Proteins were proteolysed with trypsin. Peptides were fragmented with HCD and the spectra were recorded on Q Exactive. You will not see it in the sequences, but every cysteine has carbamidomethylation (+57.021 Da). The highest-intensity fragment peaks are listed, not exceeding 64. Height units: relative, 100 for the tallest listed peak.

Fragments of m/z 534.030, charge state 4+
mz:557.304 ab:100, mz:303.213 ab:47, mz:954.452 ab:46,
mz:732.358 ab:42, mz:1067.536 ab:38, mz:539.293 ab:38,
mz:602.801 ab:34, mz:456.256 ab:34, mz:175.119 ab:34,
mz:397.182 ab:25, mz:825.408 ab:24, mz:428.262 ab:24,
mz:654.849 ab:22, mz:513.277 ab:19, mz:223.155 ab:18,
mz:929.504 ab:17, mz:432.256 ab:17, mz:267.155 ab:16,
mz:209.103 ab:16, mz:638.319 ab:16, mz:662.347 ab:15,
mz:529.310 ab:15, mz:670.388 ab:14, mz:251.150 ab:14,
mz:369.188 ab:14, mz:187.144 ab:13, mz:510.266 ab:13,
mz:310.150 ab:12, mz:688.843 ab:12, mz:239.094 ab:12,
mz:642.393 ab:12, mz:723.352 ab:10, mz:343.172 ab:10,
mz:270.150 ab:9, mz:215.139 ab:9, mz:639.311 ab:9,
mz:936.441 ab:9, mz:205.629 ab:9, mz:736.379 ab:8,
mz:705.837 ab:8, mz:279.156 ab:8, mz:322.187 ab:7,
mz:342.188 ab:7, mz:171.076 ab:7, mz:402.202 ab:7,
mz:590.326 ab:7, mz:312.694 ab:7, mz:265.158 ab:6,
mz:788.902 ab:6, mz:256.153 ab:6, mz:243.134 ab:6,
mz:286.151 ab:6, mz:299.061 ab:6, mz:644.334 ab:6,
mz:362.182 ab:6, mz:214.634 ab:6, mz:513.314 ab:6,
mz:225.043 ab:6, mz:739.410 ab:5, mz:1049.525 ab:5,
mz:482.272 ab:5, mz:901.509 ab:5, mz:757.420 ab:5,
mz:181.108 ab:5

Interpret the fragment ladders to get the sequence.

Precursor m/z 534.030, charge 4+, neutral mass 2132.091 Da.

y series, C-terminal residue first, counted from water plus a proton (19.018):
y1 175.119: +156.101 = R
y2 303.213: +128.094 = K
y3 432.256: +129.043 = E
y5 662.347: +230.091 = maybe E + T, or M + V; order not shown
y6 825.408: +163.061 = Y
y7 954.452: +129.044 = E
y8 1067.536: +113.084 = L/I
From the final y ion to the whole peptide (MH+): 1065.56 = a gap, left open

b ladder as read from the N-terminus, with a proton (1.007) as the base:
b2 286.151: +285.144 = maybe E + R, or V + W; order not shown
b3 343.172: +57.021 = G
b4 456.256: +113.084 = L/I
b5 557.304: +101.048 = T
b6 670.388: +113.084 = L/I
b7 757.420: +87.032 = S
b9 929.504: +172.084 = maybe A + T; order not shown

From b 929.504, y 1067.536 and the neutral mass: 137.07 = H

Sequence with mass gaps: {285.144}GLTLS{172.084}HLEY{230.091}EKR. L stands for leucine or isoleucine, which have the same mass.

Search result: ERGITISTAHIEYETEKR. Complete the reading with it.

Gap 285.144 -> ER (285.144)
Gap 172.084 -> TA (172.085)
Gap 230.091 -> ET (230.090)
Whole peptide: calculated 2132.086 Da, measured 2132.091.

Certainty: 99%
Peak identities:
m/z 175.119: y1
m/z 181.108: internal AH-28
m/z 187.144: internal IT-28
m/z 209.103: internal AH
m/z 215.139: internal IT
m/z 223.155: internal HI-28
m/z 243.134: internal IE
m/z 251.150: internal HI
m/z 267.155: y4^2
m/z 270.150: b5-18^2
m/z 279.156: b5^2
m/z 286.151: b2
m/z 303.213: y2
m/z 310.150: internal TAH
m/z 322.187: internal AHI
m/z 343.172: b3
m/z 397.182: internal STAH
m/z 402.202: y9^3
m/z 428.262: a4
m/z 432.256: y3
m/z 456.256: b4
m/z 529.310: a5
m/z 539.293: b5-18
m/z 557.304: b5
m/z 590.326: b11^2
m/z 602.801: y9^2
m/z 638.319: y10^2
m/z 642.393: a6
m/z 644.334: y5-18
m/z 654.849: b12^2
m/z 662.347: y5
m/z 670.388: b6
m/z 688.843: y11^2
m/z 723.352: y12-18^2
m/z 732.358: y12^2
m/z 736.379: b13^2
m/z 739.410: b7-18
m/z 757.420: b7
m/z 788.902: y13^2
m/z 825.408: y6
m/z 901.509: a9
m/z 929.504: b9
m/z 936.441: y7-18
m/z 954.452: y7
m/z 1067.536: y8